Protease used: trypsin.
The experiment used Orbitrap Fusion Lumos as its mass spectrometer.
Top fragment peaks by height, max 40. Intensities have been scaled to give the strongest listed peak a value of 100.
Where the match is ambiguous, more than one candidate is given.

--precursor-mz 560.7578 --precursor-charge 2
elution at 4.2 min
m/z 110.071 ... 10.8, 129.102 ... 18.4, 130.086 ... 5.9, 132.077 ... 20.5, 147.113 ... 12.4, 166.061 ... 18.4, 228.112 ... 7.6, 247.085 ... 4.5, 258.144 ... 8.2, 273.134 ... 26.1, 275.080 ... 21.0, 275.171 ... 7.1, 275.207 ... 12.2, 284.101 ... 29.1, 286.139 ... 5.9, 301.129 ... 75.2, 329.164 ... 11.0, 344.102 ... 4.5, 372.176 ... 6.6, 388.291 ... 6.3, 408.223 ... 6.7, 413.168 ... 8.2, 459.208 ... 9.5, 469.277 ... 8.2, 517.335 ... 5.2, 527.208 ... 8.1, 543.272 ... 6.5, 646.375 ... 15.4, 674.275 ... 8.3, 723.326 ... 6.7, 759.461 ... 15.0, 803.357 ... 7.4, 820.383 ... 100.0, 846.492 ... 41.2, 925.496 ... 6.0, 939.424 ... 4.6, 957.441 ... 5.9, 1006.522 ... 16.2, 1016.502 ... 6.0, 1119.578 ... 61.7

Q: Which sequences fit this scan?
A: YHPGEENFK 0.99

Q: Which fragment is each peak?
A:
- 820.383: y_7
- 301.129: b_2
- 273.134: a_2
- 129.102: y_1-H2O
- 147.113: y_1
- 110.071: H immonium
- 674.275: internal-PGEENF
- 413.168: internal-PGEE
- 527.208: internal-PGEEN
- 803.357: y_7-NH3
- 408.223: y_3
- 723.326: y_6
- 957.441: y_8
- 130.086: y_1-NH3
- 939.424: y_8-H2O